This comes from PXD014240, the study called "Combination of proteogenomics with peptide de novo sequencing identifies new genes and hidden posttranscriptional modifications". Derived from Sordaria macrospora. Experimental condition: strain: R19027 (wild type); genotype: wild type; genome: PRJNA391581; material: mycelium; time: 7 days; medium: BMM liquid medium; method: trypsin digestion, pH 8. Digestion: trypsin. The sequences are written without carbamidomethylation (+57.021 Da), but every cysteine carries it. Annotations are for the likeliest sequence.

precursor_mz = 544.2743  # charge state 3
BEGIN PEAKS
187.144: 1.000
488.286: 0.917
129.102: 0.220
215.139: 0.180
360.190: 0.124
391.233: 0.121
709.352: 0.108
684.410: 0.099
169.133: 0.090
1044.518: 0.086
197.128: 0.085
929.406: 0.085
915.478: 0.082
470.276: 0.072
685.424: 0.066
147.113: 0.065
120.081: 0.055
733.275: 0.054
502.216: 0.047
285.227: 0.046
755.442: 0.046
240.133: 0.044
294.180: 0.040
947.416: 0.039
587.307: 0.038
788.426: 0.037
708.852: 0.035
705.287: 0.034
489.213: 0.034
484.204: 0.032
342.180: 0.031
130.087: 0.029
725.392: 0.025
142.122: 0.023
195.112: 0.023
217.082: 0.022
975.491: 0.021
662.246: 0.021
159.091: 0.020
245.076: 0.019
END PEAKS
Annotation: 147.11 y1; 294.18 y2; 391.23 y3; 488.29 y4; 684.41 y6; 755.44 y7; 915.48 y8; 1044.52 y9; 708.85 y12(2+); 215.14 b2; 587.31 b5; 947.42 b8; 129.10 y1-H2O; 130.09 y1-NH3; 470.28 y4-H2O; 197.13 b2-H2O; 929.41 b8-H2O; 187.14 a2; 195.11 int PP; 217.08 int DE-CO; 245.08 int DE; 342.18 int PPF; 489.21 int KECA; 502.22 int DEKE; 120.08 imm(F)
Proposed peptides: {"TLDEKECAPVPPFK": "confident"}
Elemental formula: C73H115N17O23S
Calculated mass: 1629.8072 Da
Mass error: -3.8 ppm
Explained intensity: 82%
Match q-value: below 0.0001
Species: Sordaria macrospora
Order taken from the database: T1-L2, D3-K5, P9-V10